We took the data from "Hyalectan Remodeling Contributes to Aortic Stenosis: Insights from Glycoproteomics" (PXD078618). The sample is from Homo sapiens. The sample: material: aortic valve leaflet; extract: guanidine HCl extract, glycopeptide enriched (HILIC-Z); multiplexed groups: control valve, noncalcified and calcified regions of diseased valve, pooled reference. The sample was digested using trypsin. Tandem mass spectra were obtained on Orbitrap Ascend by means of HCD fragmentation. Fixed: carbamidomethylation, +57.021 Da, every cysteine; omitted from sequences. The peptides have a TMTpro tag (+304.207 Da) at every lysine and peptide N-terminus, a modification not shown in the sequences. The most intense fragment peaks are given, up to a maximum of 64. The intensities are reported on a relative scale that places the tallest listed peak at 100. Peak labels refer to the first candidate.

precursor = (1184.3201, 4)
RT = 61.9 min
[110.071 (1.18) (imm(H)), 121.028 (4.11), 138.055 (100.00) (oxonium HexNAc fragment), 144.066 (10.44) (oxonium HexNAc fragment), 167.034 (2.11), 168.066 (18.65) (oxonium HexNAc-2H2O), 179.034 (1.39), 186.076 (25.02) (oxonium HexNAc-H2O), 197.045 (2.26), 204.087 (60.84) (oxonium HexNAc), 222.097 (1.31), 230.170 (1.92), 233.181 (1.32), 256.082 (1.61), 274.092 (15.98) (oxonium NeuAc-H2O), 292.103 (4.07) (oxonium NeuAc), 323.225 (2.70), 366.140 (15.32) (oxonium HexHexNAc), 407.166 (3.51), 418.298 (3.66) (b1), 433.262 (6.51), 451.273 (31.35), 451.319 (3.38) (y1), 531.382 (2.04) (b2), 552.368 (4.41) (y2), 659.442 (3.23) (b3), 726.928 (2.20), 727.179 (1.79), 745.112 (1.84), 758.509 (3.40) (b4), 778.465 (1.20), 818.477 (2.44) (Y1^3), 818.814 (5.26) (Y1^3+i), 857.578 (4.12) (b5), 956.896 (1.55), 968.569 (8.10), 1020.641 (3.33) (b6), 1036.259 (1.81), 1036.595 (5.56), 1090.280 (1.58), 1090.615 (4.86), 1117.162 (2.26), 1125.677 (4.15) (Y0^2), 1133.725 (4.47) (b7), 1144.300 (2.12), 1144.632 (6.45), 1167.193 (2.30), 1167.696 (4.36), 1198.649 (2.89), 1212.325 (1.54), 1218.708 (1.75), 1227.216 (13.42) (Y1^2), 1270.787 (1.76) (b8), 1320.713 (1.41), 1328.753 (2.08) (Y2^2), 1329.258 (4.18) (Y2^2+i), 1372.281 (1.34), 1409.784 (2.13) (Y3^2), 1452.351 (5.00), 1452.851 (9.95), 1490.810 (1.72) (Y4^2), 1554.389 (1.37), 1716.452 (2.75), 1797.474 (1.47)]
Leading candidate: LLQVVYLHSNN(+2481.89)ITK isolated at M+2
Est. probability: 90%
Alternatives: none in contention
Elemental formula: C186[13C]14H329N29[15N]4O95
Calculated monoisotopic mass: 4731.2279 Da
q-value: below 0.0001
From protein: Biglycan (BGN, P21810)
Protein's organism: Homo sapiens
Order not fixed by the main ion series: S9-I12